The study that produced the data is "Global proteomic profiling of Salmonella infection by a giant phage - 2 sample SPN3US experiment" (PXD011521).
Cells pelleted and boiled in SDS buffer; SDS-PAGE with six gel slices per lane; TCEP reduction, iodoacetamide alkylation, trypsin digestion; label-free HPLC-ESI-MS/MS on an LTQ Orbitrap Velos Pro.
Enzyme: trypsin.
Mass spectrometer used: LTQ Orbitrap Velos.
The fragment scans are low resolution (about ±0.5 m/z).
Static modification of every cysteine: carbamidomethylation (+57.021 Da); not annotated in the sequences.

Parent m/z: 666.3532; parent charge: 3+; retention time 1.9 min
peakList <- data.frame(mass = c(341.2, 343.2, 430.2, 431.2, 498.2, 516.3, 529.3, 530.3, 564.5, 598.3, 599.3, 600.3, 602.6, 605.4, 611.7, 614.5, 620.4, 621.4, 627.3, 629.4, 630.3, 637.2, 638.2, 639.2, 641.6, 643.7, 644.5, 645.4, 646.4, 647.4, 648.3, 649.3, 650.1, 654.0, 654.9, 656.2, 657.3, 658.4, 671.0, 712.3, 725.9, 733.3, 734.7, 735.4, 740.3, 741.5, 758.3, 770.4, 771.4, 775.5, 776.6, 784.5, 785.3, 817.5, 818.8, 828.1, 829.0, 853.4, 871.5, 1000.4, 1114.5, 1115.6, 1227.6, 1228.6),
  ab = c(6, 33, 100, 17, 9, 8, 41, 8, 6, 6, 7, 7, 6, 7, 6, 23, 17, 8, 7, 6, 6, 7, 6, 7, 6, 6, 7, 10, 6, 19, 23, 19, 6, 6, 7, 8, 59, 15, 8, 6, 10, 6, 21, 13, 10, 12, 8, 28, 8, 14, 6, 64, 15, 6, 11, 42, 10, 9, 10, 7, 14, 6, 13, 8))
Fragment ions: y3 +PAR = 343.2, y4 +S = 430.2, y5 +V = 529.3, y6 +Q = 657.3, y7 +L = 770.4, y11²⁺ = 620.4, y13²⁺ +EL = 741.5, b5 = 516.3, b7 +EL = 758.3, b8 +L = 871.5, b9 +E = 1000.4, b10 +N = 1114.5, b11 +L = 1227.6, b11²⁺ = 614.5, b12²⁺ +L = 671.0, b13²⁺ +Q = 734.7, b14²⁺ +V = 784.5, b15²⁺ +S = 828.1, b5-H2O = 498.2, b6-H2O = 627.3, b7-H2O = 740.3, b8-H2O = 853.4, b11-H2O²⁺ = 605.4, b13-H2O²⁺ = 725.9, b14-H2O²⁺ = 775.5, b15-H2O²⁺ = 818.8, y4+i = 431.2, y5+i = 530.3, y6+i = 658.4, y7+i = 771.4, b10+i = 1115.6, b11+i = 1228.6
First choice: ESVAEELLENLLQVSPAR (near certain)
Mods: none
Formula: C86H145N23O31
Monoisotopic mass: 1996.0477 Da
Mass error: -5.0 ppm
Matched intensity: 71%
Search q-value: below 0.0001
Neutral mass: 1996.038 Da
Stretches of unproven order: E1-E5, E6-L7, P16-R18